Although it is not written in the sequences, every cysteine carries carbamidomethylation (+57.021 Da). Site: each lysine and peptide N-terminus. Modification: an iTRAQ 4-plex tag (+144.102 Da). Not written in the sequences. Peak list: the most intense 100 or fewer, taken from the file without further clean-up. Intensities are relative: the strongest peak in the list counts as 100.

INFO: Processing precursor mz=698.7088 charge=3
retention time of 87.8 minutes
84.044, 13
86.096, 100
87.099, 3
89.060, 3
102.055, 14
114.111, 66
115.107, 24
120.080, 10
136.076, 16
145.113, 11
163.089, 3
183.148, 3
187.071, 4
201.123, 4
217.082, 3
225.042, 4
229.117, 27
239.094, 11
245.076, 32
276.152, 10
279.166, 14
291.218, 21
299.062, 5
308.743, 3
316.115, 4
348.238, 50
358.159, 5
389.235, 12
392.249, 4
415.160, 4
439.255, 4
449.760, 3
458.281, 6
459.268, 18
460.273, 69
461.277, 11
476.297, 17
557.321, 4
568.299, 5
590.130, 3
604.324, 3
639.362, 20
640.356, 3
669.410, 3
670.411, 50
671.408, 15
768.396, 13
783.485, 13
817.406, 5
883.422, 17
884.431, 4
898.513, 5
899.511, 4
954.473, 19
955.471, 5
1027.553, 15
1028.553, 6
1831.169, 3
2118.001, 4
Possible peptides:
1. MIAPILDEIADEYQGK (0.99)
Chemical formula: C88[13C]6H152N20[15N]2O29S
Matched intensity: 87%
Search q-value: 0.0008
Stretches of unproven order: none
Ion assignments: immonium L/I 86.096; b3 460.273; reporter 114.111; y2 348.238; b5 670.411; int DE 245.076; int LD 229.117; reporter 115.107; y1 291.218; y4 639.362; y7 954.473; y3-NH3 459.268; y6 883.422; y3 476.297; immonium Y 136.076; b5 iso1 671.408; b8 1027.553; immonium E 102.055; y5 768.396; b6 783.485; immonium E-H2O 84.044; b2 389.235; b3 iso1 461.277; b1 276.152; b8 iso1 1028.553; b7 898.513; y7 iso1 955.471; int PILDE 568.299; int LDE 358.159; int PILD 439.255; int ADE 316.115; b7 iso1 899.511; y6 iso1 884.431; int AD 187.071; int LD-CO 201.123; b4 557.321; int DE-CO 217.082; immonium L/I iso1 87.099

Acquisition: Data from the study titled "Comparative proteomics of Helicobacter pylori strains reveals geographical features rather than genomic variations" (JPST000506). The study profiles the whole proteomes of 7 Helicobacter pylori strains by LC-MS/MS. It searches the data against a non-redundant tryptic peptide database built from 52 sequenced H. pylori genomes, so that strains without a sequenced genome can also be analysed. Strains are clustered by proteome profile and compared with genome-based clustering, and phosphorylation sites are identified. Sample conditions: organism: Helicobacter pylori. The proteins had been digested by trypsin.